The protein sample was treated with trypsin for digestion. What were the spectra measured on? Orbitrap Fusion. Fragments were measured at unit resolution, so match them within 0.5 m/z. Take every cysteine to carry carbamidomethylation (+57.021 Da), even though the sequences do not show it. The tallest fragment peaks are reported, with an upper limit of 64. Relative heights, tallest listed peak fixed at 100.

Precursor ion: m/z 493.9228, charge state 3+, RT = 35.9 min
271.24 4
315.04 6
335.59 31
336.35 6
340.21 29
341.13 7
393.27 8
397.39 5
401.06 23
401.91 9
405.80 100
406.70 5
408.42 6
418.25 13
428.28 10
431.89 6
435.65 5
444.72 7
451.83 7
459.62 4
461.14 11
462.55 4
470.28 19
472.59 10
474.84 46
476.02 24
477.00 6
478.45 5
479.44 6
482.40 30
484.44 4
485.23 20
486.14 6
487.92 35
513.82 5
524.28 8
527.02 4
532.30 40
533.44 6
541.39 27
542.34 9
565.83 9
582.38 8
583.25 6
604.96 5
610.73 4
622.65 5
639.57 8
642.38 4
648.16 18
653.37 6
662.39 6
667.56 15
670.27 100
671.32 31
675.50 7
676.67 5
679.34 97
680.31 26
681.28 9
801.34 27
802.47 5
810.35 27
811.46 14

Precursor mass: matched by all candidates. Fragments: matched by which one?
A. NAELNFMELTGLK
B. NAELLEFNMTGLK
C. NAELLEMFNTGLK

C = NAELLEMFNTGLK. The number of matched b and y ions is 7 for A, 11 for B and 15 for C.

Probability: 99%
Peak assignments:
405.80: y7++
670.27: b6
679.34: y6
474.84: b8++
532.30: y5
487.92: precursor-H2O+++
335.59: b6++
671.32: b6 isotope
340.21: y6++
810.35: y7
801.34: b7
541.39: b5
680.31: y6 isotope
470.28: y8++
648.16: y11++
667.56: b12++
811.46: y7 isotope
418.25: y4
428.28: b4
542.34: b5 isotope
582.38: b10++
524.28: b5-NH3
315.04: b3
533.44: y5 isotope
802.47: b7 isotope
610.73: b11++